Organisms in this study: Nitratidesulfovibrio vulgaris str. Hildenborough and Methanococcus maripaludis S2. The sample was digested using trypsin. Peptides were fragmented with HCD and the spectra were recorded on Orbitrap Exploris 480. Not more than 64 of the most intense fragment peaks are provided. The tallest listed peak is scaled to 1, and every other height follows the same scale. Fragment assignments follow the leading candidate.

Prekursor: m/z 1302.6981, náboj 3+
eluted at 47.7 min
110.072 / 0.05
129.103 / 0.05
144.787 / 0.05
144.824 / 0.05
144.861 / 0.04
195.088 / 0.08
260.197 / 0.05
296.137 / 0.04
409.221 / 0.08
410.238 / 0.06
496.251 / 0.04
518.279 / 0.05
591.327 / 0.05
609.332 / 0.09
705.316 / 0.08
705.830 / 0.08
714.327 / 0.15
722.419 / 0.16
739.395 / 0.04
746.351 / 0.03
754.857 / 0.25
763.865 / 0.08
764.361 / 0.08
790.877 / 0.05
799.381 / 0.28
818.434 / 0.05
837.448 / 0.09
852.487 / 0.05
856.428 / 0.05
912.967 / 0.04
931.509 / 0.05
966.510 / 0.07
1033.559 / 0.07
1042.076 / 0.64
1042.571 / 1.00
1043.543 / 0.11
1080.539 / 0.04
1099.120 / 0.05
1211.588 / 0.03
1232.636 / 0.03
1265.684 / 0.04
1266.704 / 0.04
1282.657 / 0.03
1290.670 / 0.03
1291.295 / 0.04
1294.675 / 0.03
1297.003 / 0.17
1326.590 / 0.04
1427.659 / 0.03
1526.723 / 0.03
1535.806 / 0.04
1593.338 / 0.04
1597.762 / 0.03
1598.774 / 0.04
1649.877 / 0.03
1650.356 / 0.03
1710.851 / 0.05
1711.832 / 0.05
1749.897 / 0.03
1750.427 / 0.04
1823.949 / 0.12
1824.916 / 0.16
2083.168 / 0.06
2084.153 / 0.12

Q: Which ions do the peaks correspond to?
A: 110.07: imm H, 129.10: y1-H2O, 195.09: b2, 260.20: y2, 296.14: b3, 409.22: b4, 410.24: PPSK internal, 496.25: b5, 518.28: y4, 591.33: b6-H2O, 609.33: b6, 705.32: b13-H2O^2+, 714.33: b13^2+, 722.42: b7, 754.86: b14-H2O^2+, 763.87: b14^2+, 764.36: b14^2+ isotope, 790.88: b15-NH3^2+, 799.38: b15^2+, 818.43: y7, 837.45: b8, 931.51: y8, 1033.56: y19-NH3^2+, 1042.08: y19^2+, 1042.57: y19^2+ isotope, 1080.54: b10, 1211.59: b11, 1297.00: precursor-NH3^3+, 1326.59: b12, 1427.66: b13, 1526.72: b14, 1535.81: b29-H2O^2+, 1597.76: b15, 1598.77: b15 isotope, 1710.85: b16, 1750.43: b33-H2O^2+, 1823.95: b17, 2083.17: y19

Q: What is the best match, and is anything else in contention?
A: HGTISLIDENMDTVALIPPSKSELLNSVLSNVEEIK, probability 99%

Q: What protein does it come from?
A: Glutamine--fructose-6-phosphate aminotransferase [isomerizing] (glmS, Q6LWM9, Methanococcus maripaludis), residues 498 to 533.

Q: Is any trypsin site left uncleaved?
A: 1 (after K21).

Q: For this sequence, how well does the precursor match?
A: Error in ppm: +9.8 (calculated m/z 1302.6854).